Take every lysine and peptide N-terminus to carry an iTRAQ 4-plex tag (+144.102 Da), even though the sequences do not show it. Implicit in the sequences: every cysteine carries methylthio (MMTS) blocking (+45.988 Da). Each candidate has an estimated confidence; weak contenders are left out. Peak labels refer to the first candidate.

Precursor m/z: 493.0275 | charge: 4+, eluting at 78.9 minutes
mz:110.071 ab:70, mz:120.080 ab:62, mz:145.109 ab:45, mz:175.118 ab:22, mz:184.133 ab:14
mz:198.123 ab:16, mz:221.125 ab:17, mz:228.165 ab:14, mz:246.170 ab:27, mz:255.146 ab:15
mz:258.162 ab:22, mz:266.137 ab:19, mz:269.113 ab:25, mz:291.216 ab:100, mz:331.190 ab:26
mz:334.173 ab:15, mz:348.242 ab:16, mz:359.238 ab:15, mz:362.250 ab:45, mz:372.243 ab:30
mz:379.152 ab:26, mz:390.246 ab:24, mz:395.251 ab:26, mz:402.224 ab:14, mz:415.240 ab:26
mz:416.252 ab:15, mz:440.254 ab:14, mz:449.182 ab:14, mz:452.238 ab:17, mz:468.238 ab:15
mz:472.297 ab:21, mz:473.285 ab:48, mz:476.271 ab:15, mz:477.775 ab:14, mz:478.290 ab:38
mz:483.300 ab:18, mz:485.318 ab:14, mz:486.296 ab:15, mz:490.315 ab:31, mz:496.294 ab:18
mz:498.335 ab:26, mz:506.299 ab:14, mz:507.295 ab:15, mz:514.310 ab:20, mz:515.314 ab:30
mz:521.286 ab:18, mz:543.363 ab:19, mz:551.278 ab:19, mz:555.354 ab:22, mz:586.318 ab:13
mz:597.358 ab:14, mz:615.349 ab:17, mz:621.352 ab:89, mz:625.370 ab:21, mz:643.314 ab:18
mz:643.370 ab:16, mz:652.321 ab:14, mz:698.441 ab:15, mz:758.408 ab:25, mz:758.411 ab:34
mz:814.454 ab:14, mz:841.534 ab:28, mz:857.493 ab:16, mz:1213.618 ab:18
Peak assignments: 291.22 = y_1 | 362.25 = y_2 | 490.32 = y_3 | 621.35 = y_4 | 758.41 = y_5 | 857.49 = y_6 | 477.78 = y_7 2+ | 521.29 = y_8 2+ | 395.25 = b_2 | 496.29 = b_3 | 643.37 = b_4 | 473.29 = y_3-NH3 | 478.29 = b_3-H2O | 625.37 = b_4-H2O | 110.07 = immonium H | 120.08 = immonium F | 145.11 = tag ion
Putative peptide: IHTFIATSPVHMQAK (0.99)
Chemical formula: C84[13C]6H145N23[15N]2O22S
Share of listed intensity explained: 44%
Protein: 2-isopropylmalate synthase (leuA-1, B7J7R3)
Observed mass: 1968.081 Da
Order taken from the database: I1-H2, I5-T7

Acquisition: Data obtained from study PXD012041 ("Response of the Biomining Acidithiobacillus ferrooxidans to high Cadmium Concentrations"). The sample material stems from Acidithiobacillus ferrooxidans ATCC 53993. Experimental condition: strain: ATCC 53993; material: cells; itraq mix: control (114), adapted to 100 mM CdSO4 (115), 60 min shock in 75 mM CdSO4 (116). The digest was prepared with trypsin. Run on TripleTOF 5600.